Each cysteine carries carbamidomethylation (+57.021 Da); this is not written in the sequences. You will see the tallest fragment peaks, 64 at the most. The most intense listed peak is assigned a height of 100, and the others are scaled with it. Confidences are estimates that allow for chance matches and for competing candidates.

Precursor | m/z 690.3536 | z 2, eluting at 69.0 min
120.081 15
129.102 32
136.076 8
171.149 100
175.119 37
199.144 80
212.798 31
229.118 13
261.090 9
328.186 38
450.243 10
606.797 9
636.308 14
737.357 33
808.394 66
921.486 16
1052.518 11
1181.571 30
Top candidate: VVEMLATGEFQR
Confidence in the match: firm, 99%
Competing matches: nothing close
Calculated mass: 1378.6915 Da; Backbone bonds with an ion: 8 of 11; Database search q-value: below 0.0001; Neutral mass: 1378.693 Da; Residues the ladder does not order: G8-E9, F10-Q11
Assigned peaks: 120.08 immonium F; 171.15 a2+; 175.12 y1+; 199.14 b2+; 229.12 int(VE); 261.09 int(EM); 328.19 b3+; 450.24 y3+; 636.31 y5+; 737.36 y6+; 808.39 y7+; 921.49 y8+; 1052.52 y9+; 1181.57 y10+

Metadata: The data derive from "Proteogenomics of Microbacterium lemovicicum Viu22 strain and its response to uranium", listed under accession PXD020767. Sample origin: Microbacterium sp. LEw-1055. Shotgun proteomics of the bacterium Microbacterium lemovicicum Viu22 exposed to 10 µM uranyl nitrate versus an untreated control, sampled at 30 min, 4 h and 24 h. Proteins were identified against a database derived from the strain's complete genome. Sample conditions: strain: Viu22. Cleavage enzyme: trypsin. Which instrument? Q Exactive HF.